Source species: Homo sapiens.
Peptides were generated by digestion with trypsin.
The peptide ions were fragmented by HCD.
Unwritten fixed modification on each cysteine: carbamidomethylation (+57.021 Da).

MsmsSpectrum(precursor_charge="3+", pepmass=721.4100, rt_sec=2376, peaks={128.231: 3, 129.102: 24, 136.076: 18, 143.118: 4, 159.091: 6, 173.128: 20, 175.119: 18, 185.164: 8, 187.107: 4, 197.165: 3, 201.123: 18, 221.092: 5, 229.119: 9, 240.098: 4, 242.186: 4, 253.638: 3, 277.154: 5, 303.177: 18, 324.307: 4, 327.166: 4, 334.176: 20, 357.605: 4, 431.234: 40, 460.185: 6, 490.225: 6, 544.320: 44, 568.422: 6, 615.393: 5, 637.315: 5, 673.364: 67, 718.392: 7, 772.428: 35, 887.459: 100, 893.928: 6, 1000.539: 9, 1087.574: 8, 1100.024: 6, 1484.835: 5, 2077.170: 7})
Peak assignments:
ion	m/z
y_1 +R	175.119
y_2 +Q	303.177
y_3 +Q	431.234
y_4 +L	544.320
y_5 +E	673.364
y_6 +V	772.428
y_7 +D	887.459
y_8 +I	1000.539
y_9 +S	1087.574
b_2 +IK	242.186
b_5 +KVV	568.422
int. SI-CO	173.128
int. VS	187.107
int. SI	201.123
int. YG	221.092
int. ID	229.119
int. IY	277.154
int. IYG	334.176
immonium Y	136.076
Rank 1: IKKVVSIYGSSIDVELQQR [0.98]
Chemical formula: C96H164N26O30
Monoisotopic mass: 2161.2107 Da
Bonds covered: 11 of 18
Organism: Homo sapiens
Order not shown by the fragments: I1-K2, K3-V5, S6-S10